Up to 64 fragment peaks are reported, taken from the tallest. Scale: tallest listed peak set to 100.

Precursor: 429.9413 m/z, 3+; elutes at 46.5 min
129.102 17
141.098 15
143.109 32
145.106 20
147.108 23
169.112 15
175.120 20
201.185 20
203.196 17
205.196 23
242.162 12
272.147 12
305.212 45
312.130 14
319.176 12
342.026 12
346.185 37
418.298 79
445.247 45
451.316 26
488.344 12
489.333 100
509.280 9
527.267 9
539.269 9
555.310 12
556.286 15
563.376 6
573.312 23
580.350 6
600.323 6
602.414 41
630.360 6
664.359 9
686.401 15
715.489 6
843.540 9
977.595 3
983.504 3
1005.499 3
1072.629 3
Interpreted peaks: y(1) +R (175.120) | y(3) +GN (346.185) | y(4) +V (445.247) | y(5) +Q (573.312) | y(6) +L (686.401) | b(1) +(+304.21)-L (418.298) | b(2) +A (489.333) | b(3) +I (602.414) | b(4) +L (715.489) | y(5)-NH3 (556.286) | intact tag (305.212)
What it could be:
1) (+304.21)-LAILQVGNR (prob. 99%)
PTMs: an iTRAQ 8-plex tag on the N-terminus; Error: +3.4 ppm; Explained intensity: 53%; Bond coverage: 7 of 8; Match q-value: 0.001; Organism: Homo sapiens; Measured neutral mass: 1286.802 Da; Residues whose order the peaks leave open: G7-N8

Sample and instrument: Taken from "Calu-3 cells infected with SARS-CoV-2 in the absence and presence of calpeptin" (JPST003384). The specimen is from Homo sapiens. Experimental condition: strain: Calu-3; material: cells. The sample was digested using trypsin. Note that the instrument was TripleTOF 5600.